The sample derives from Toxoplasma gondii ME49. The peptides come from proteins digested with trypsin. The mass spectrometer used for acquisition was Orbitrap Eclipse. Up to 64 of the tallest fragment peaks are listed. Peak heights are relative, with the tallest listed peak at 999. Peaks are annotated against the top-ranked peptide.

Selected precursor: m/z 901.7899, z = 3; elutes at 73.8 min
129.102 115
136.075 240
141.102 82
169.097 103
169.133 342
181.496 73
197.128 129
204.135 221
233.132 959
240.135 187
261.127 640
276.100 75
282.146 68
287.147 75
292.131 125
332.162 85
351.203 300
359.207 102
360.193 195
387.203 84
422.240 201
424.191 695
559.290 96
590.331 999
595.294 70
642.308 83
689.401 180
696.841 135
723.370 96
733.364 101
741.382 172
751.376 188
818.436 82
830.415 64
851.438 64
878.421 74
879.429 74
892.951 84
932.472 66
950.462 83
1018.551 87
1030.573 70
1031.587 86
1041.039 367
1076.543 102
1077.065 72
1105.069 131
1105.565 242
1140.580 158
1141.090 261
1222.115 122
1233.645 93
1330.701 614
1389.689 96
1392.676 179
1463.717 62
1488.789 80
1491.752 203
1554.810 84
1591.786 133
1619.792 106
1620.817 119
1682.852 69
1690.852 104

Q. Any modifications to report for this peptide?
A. Yes. Reportable: oxidation on M1.

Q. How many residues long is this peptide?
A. It contains 27 residues.

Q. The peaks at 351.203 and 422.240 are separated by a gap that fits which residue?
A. Here the gap is 71.037, a match for alanine (A) with its residue mass of 71.037.

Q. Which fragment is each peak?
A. y2+ +GK at 204.135; y3+ +F at 351.203; y4+ +A at 422.240; y6+ +PA at 590.331; y7+ +V at 689.401; y8+ +E at 818.436; y10+ +SL at 1018.551; y13+ +GSA at 1233.645; y14+ +P at 1330.701; y17+ +QSH at 1682.852; y21++ at 1041.039; y23++ +GA at 1105.069; y24++ +A at 1140.580; y25++ +Y at 1222.115; b2+ +M(+15.99)L at 261.127; b3+ +Y at 424.191; y1-H2O+ at 129.102; b2-CH4SO+ at 197.128; b3-CH4SO+ at 360.193; b6-CH4SO+ at 559.290; a2+ at 233.132; internal AP-CO at 141.102; internal AP at 169.097; internal PAA at 240.135; internal YAG at 292.131; internal PAAF at 387.203; imm Y at 136.075; y23++ M+1 at 1105.565; y24++ M+1 at 1141.090

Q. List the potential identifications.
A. M(+15.99)LYAGAPTTVQSHPGSASLEVPAAFGK
Match confidence: confident

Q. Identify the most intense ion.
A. You are looking at y6+ at m/z 590.331, which corresponds to the last 6 residues (PAAFGK), charge 1+.

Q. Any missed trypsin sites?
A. No, none.

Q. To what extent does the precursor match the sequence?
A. The calculated m/z equals 901.7864; accordingly, the error equals +3.9 ppm.